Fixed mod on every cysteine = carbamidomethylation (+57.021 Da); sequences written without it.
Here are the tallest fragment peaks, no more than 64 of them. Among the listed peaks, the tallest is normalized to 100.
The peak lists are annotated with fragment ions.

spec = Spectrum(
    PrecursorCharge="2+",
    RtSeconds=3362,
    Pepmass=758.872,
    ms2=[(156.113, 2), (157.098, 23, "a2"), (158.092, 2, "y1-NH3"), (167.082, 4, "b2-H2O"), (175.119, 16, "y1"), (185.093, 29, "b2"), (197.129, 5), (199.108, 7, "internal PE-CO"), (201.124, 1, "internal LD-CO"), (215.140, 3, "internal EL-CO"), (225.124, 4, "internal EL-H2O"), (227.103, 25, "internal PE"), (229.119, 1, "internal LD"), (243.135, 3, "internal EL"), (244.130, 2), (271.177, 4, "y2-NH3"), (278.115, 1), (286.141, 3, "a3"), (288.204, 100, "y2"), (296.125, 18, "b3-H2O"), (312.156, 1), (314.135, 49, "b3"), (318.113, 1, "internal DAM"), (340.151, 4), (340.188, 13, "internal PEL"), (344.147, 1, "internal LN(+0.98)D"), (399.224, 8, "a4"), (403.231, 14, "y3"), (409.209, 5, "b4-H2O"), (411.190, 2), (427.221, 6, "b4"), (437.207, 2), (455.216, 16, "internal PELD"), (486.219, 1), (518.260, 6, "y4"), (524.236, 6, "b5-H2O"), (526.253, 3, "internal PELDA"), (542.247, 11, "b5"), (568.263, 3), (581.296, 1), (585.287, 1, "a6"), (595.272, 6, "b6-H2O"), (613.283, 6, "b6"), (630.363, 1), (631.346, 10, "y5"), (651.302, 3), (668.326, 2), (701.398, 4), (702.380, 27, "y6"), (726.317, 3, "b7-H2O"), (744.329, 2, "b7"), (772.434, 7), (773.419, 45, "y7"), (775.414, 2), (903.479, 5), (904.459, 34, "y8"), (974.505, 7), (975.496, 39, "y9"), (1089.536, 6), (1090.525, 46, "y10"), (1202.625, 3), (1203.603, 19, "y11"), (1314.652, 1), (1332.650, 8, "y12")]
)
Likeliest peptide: SPELDAMAALN(+0.98)DIR
P(correct): 99%
Runners-up: n/a
Mods: deamidation on N11; Matched intensity: 90%; Bonds covered: 12 of 13; Species: Homo sapiens; Residues whose order the peaks leave open: S1-P2

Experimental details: Material from Homo sapiens was analysed. The sample was digested using trypsin. The experiment used HCD for fragmentation.